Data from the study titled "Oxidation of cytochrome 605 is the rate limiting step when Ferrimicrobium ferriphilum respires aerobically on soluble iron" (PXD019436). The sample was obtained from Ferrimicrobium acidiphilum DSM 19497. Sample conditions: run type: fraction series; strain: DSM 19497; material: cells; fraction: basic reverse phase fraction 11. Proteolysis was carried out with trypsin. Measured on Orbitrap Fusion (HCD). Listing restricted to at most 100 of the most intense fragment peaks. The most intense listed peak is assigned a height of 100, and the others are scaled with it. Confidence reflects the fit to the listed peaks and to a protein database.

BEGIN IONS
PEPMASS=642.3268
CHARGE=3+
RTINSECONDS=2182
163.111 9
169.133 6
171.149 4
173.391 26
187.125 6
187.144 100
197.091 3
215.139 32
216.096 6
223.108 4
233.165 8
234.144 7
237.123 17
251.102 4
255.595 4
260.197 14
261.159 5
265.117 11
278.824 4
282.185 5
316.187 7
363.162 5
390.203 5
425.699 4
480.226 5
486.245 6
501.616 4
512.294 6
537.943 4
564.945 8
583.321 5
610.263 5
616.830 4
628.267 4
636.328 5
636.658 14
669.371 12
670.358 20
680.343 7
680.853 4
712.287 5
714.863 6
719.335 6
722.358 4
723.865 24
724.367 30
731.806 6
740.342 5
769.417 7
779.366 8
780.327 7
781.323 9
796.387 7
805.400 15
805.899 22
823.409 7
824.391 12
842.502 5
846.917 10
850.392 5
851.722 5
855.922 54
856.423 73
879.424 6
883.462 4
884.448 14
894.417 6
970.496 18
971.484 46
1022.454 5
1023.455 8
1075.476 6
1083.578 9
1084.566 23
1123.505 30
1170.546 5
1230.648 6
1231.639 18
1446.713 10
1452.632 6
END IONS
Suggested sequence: TLTYSQFLSDVSAHN[+0.9840]IK
Confidence: 0.95
Close rivals: none in contention
Modified residues: deamidation on N15; Formula: C86H133N21O29; Error: +0.4 ppm; Cleavages seen: 12 of 16; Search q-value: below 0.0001; Precursor neutral mass: 1923.959 Da; Stretches of unproven order: T1-L2, A13-N15, I16-K17
Assigned peaks: 260.197 is y2, 583.321 is y5, 670.358 is y6, 769.417 is y7, 884.448 is y8, 971.484 is y9, 486.245 is y9++, 1084.566 is y10, 1231.639 is y11, 680.343 is y12++, 1446.713 is y13, 723.865 is y13++, 805.400 is y14++, 855.922 is y15++, 215.139 is b2, 316.187 is b3, 714.863 is y13-H2O++, 796.387 is y14-H2O++, 846.917 is y15-H2O++, 823.409 is b7-H2O, 824.391 is b7-NH3, 187.144 is a2, 636.328 is precursor-H2O+++, 636.658 is precursor-NH3+++, 216.096 is int SQ, 223.108 is int YS-CO, 233.165 is int FL-CO, 237.123 is int TY-CO, 251.102 is int YS, 261.159 is int FL, 265.117 is int TY, 724.367 is y13++ isotope, 805.899 is y14++ isotope, 856.423 is y15++ isotope